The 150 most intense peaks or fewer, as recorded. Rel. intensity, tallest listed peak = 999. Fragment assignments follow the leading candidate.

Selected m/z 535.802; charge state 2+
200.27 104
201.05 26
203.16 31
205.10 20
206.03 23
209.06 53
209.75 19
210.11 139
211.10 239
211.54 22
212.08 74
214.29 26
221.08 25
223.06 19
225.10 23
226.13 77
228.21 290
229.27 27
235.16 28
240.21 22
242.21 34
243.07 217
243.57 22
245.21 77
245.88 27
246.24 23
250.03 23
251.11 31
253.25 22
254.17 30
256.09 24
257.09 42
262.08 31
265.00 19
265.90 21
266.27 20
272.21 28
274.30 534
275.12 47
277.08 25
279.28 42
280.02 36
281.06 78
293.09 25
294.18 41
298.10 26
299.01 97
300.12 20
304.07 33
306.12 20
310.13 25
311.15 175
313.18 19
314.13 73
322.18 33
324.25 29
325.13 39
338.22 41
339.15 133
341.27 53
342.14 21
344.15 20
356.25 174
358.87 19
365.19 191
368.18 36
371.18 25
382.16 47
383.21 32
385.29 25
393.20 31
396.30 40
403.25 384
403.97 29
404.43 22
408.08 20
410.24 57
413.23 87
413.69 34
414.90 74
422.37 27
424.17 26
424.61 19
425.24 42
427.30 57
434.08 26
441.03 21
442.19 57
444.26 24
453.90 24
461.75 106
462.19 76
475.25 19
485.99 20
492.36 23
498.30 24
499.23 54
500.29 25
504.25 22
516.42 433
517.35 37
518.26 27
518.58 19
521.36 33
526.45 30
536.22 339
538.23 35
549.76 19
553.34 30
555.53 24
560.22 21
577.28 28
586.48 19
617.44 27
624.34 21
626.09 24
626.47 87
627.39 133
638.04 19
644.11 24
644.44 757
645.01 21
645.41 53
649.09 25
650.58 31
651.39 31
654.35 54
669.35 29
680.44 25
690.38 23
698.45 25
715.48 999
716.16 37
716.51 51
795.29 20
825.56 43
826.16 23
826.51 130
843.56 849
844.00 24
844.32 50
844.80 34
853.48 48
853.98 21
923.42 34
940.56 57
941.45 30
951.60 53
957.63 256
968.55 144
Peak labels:
274.30: y2 +VR
403.25: y3 +E
516.42: y4 +I
644.44: y5 +Q
715.48: y6 +A
843.56: y7 +Q
957.63: y8 +N
228.21: b2 +LN
356.25: b3 +Q
427.30: b4 +A
385.29: y3-H2O
626.47: y5-H2O
627.39: y5-NH3
825.56: y7-H2O
826.51: y7-NH3
210.11: b2-H2O
211.10: b2-NH3
338.22: b3-H2O
339.15: b3-NH3
410.24: b4-NH3
200.27: a2
517.35: y4 iso1
Best hit: LNQAQIEVR, firm, 99%
PTMs: none
Formula: C45H79N15O15
Monoisotopic mass: 1069.5880 Da
Share of listed intensity explained: 53%
Cleavages seen: 7 of 8
From protein: Dual specificity tyrosine-phosphorylation-regulated kinase 1A (DYRK1A, Q13627)
Position in protein: 197-205
Protein's organism: Homo sapiens
Neutral mass: 1069.589 Da
Order not fixed by the main ion series: V8-R9

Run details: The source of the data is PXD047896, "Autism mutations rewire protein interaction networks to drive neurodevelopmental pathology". The specimen is from Homo sapiens. Sample conditions: method: Orbitrap Fusion Lumos, label-free. Digestion enzyme: trypsin. These are HCD spectra. Fragment tolerance: 0.5 m/z.